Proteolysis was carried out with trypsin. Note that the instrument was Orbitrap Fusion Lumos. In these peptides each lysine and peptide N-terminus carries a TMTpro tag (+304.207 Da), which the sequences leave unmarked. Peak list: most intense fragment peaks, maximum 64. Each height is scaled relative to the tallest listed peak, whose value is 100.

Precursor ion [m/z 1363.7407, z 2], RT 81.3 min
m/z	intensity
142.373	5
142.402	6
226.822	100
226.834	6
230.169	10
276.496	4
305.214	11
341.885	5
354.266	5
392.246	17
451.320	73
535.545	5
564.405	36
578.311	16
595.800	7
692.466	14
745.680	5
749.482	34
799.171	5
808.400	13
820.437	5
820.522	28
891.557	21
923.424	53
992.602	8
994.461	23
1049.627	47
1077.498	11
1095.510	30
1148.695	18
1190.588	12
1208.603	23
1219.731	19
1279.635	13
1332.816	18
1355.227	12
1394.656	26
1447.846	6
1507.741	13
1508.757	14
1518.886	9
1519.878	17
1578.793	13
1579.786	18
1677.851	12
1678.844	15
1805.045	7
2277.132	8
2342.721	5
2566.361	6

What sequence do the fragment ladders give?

The precursor appears at m/z 1363.7407 with charge 2+; its neutral mass is 2725.467 Da.

y series from the C-terminal end, starting value H2O + H+ (19.018):
y1 451.320: +432.302 = K(+304.21)
y2 564.405: +113.085 = L/I
y3 692.466: +128.061 = Q
y4 749.482: +57.016 = G
y5 820.522: +71.040 = A
y6 891.557: +71.035 = A
y7 992.602: +101.045 = T
y8 1049.627: +57.025 = G
y9 1148.695: +99.068 = V
y10 1219.731: +71.036 = A
y11 1332.816: +113.085 = L/I
y12 1447.846: +115.030 = D
y13 1518.886: +71.040 = A
The gap from the last y ion to the whole peptide (MH+) is 1207.59, which corresponds to a gap that this step does not resolve

b ladder as read from the N-terminus, with a proton (1.007) as the base:
b1 392.246: +391.239 = S with the terminal +304.21
b? 578.311: +186.065 = a mass that would fit W, or A + D, or E + G
b? 808.400: +230.089 = a mass that would fit E + T, or M + V
b? 923.424: +115.024 = D
b? 994.461: +71.037 = A
b? 1095.510: +101.049 = T
b? 1208.603: +113.093 = L/I
b? 1279.635: +71.032 = A
b? 1394.656: +115.021 = D
b? 1507.741: +113.085 = L/I
b? 1578.793: +71.052 = A
b? 1677.851: +99.058 = V

The steps fix S<186.065><230.089>DATLADLAVGTAAGQLK, where a mass stands for residues that they leave open. I and L are not distinguished.

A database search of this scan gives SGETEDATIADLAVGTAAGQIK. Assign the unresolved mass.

The gap of 186.065 is GE, calculated 186.064.
The gap of 230.089 is TE, calculated 230.090.
Whole peptide: calculated 2725.463 Da, measured 2725.467.

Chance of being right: 99%
Explained peaks:
451.32,y_1
923.42,b_6
1049.63,y_8
564.41,y_2
749.48,y_4
1095.51,b_8
820.52,y_5
1394.66,b_11
994.46,b_7
1208.60,b_9
891.56,y_6
1219.73,y_10
1148.70,y_9
1332.82,y_11
1579.79,b_13 13C
392.25,b_1
578.31,b_3
1678.84,b_14 13C
692.47,y_3
808.40,b_5
1578.79,b_13
1279.64,b_10
1507.74,b_12
1355.23,precursor-NH3^2
1677.85,b_14
1190.59,b_9-H2O
1077.50,b_8-H2O
305.21,intact tag
1518.89,y_13
992.60,y_7
1447.85,y_12